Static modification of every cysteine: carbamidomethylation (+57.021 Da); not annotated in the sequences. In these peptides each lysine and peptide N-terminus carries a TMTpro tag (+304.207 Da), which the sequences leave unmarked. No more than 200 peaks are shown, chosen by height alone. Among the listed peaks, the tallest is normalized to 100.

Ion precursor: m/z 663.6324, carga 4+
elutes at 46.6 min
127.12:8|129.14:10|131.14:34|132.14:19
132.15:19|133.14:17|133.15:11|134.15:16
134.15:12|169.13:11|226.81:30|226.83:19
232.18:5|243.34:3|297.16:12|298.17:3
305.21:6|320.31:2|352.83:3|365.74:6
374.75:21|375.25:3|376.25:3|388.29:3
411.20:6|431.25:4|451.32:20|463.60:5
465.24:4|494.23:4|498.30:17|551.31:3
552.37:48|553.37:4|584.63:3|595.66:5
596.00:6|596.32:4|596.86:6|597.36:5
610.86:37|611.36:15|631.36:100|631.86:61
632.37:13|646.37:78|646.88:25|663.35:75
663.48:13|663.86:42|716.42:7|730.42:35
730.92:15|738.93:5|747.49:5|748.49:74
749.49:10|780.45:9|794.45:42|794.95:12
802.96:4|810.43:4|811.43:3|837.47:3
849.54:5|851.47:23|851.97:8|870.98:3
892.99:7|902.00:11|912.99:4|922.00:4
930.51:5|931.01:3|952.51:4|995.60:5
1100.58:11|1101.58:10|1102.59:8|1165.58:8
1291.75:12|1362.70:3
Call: APRPAPTPQAPAQNTTPVTK, 0.99
Modifications: only the fixed ones
Elemental formula: C105[13C]14H197N29[15N]4O34
Calculated monoisotopic mass: 2650.5052 Da
Precursor mass error: -1.8 ppm
Intensity explained: 58%
Backbone bonds with an ion: 10 of 19
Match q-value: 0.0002
Precursor neutral mass: 2650.500 Da
Order taken from the database: A1-T7, P8-Q9, P11-A12, P17-V18
Peak identities: y1 = 451.32, y2 = 552.37, y4 = 748.49, y4^2+ = 374.75, y5 = 849.54, b7 = 995.60, b7^2+ = 498.30, b9^2+ = 610.86, b10 = 1291.75, b10^2+ = 646.37, b12^2+ = 730.42, b13^2+ = 794.45, b14^2+ = 851.47, b15^2+ = 902.00, b16^2+ = 952.51, y4-H2O^2+ = 365.74, y14-NH3^2+ = 870.98, b15-H2O^2+ = 892.99, int. PQA = 297.16, int. TPV = 298.17, int. PAQN = 411.20, int. PQAPA = 465.24, cleaved tag = 305.21, reporter = 127.12, reporter = 129.14, reporter = 131.14, reporter = 132.14, reporter = 132.15, reporter = 133.14, reporter = 133.15, reporter = 134.15, reporter = 134.15, y4^2+ isotope = 375.25, y2 isotope = 553.37, b9^2+ isotope = 611.36, b10^2+ isotope = 646.88, b12^2+ isotope = 730.92, y4 isotope = 749.49, b13^2+ isotope = 794.95, b14^2+ isotope = 851.97

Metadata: The sample was digested using trypsin. MS/MS acquired on Orbitrap Fusion Lumos.